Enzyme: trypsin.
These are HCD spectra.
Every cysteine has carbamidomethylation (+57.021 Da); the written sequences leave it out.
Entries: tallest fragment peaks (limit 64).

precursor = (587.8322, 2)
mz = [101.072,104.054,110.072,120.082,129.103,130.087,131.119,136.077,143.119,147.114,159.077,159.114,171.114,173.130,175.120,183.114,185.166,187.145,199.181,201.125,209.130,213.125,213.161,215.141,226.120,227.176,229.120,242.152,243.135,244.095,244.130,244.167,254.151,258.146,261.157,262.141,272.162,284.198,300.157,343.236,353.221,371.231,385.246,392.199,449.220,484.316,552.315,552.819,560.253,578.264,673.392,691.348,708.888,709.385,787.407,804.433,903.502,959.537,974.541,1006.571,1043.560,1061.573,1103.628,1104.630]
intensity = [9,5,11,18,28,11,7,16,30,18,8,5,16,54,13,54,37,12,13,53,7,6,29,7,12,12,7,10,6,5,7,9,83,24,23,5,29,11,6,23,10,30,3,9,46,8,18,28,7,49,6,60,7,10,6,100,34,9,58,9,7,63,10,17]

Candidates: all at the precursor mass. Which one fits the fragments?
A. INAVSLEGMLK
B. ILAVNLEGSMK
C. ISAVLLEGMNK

Option: C; peptide: ISAVLLEGMNK.

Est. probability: 0.99
Peak labels:
  147.114 y_1
  261.157 y_2
  392.199 y_3
  449.220 y_4
  578.264 y_5
  691.348 y_6
  804.433 y_7
  903.502 y_8
  974.541 y_9
  1061.573 y_10
  201.125 b_2
  272.162 b_3
  371.231 b_4
  484.316 b_5
  129.103 y_1-H2O
  130.087 y_1-NH3
  244.130 y_2-NH3
  560.253 y_5-H2O
  787.407 y_7-NH3
  1043.560 y_10-H2O
  183.114 b_2-H2O
  254.151 b_3-H2O
  353.221 b_4-H2O
  173.130 a_2
  244.167 a_3
  343.236 a_4
  143.119 int. AV-CO
  159.077 int. SA
  171.114 int. AV
  185.166 int. VL-CO
  199.181 int. LL-CO
  213.161 int. VL
  215.141 int. LE-CO
  227.176 int. LL
  243.135 int. LE
  258.146 int. SAV
  284.198 int. AVL
  300.157 int. LEG
  104.054 M immonium